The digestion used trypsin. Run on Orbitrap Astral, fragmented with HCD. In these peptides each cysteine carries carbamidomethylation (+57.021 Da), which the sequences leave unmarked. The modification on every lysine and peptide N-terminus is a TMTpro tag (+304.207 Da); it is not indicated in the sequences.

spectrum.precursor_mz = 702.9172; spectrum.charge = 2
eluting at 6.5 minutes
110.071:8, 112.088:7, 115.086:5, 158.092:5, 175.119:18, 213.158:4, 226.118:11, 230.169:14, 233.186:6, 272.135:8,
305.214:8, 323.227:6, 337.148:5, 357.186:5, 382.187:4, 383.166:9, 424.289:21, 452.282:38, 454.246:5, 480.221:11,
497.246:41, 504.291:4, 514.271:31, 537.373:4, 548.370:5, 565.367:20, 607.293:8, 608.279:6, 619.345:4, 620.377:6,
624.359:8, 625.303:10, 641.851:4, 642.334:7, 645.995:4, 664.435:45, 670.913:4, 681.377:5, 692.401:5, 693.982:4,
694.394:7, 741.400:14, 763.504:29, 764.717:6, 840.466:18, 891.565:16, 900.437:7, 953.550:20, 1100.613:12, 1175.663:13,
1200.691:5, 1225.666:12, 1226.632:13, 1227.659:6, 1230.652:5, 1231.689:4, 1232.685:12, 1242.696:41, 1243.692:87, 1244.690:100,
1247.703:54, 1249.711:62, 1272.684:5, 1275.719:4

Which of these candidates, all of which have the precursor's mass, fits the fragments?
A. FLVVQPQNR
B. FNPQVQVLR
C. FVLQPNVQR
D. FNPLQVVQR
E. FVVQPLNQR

Selected: A, FLVVQPQNR. b and y ions matched: 11 for A, 3 for B, 5 for C, 3 for D and 3 for E.

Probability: 0.99
Interpreted peaks: 112.088 is immonium R-NH3; 158.092 is y(1)-NH3; 175.119 is y(1); 272.135 is y(2)-NH3; 305.214 is tag ion; 424.289 is a(1); 452.282 is b(1); 497.246 is y(4)-NH3; 514.271 is y(4); 537.373 is a(2); 565.367 is b(2); 625.303 is y(5)-NH3; 642.334 is y(5); 664.435 is b(3); 741.400 is y(6); 763.504 is b(4); 840.466 is y(7); 891.565 is b(5); 953.550 is y(8)